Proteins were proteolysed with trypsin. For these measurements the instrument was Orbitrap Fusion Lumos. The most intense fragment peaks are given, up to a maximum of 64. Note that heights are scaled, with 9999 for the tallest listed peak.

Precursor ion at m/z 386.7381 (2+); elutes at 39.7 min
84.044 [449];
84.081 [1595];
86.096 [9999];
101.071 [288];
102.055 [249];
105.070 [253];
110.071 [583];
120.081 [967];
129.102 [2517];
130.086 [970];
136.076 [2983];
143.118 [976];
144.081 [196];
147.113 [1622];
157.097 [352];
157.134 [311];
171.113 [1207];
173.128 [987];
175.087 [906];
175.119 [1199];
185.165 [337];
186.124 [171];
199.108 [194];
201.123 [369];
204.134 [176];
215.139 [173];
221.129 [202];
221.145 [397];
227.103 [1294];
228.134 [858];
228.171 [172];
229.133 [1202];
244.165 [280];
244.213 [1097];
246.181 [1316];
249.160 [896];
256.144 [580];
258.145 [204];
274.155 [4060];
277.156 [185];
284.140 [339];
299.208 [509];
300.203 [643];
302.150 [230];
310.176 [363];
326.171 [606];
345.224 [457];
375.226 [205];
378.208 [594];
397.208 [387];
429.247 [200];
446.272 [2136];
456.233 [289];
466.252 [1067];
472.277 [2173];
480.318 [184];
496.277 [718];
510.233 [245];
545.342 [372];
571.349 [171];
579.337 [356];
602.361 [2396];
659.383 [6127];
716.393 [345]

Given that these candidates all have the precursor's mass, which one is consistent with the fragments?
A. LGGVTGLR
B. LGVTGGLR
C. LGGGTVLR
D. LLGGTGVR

The peptide is LGGVTGLR (A). Tally of matched b and y ions: 8 for A, 5 for B, 6 for C and 2 for D.

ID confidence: secure
What each peak is: 175.12 = y1 | 345.22 = y3 | 446.27 = y4 | 545.34 = y5 | 602.36 = y6 | 659.38 = y7 | 171.11 = b2 | 228.13 = b3 | 429.25 = y4-NH3 | 143.12 = a2 | 129.10 = internal-GV-CO | 157.10 = internal-GV | 173.13 = internal-VT-CO | 201.12 = internal-VT | 258.15 = internal-GVT | 86.10 = immonium L/I